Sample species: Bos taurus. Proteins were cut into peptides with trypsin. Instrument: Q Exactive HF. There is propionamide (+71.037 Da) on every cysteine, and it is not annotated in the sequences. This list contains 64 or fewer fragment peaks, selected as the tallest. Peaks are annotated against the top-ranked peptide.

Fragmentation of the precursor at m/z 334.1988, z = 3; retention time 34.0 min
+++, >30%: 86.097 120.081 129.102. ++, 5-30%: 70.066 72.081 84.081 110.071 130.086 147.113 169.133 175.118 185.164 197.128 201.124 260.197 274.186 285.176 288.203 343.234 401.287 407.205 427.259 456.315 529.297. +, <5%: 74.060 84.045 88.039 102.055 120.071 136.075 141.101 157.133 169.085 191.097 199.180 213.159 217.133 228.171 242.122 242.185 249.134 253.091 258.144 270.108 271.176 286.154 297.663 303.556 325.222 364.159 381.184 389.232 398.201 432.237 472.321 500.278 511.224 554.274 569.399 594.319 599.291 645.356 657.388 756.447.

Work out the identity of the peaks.
y1+ 147.113, y1++ 74.060, y2+ 260.197, y4+ 432.237, y5+ 529.297, y6+ 657.388, y7+ 756.447, y8++ 427.259, b5++ 285.176, y1-H2O+ 129.102, y1-NH3+ 130.086, y2-H2O+ 242.185, a2+ 217.133, internal-PV-CO 169.133, internal-PV 197.128, internal-VK 228.171, internal-PGD 270.108, internal-PVK 325.222, internal-KPGD 398.201, P immonium 70.066, V immonium 72.081, K-NH3 immonium 84.081, L/I immonium 86.097, D immonium 88.039, F immonium 120.081

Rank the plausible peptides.
#1 FPVKPGDLK, high, 99%
Probable second peptide in the scan: KHDFAIIR, charge 3, m/z 333.86; its peaks: y1+ 175.118, y2+ 288.203, b3+ 381.184, y3+ 401.287, y4+ 472.321, b5+ 599.291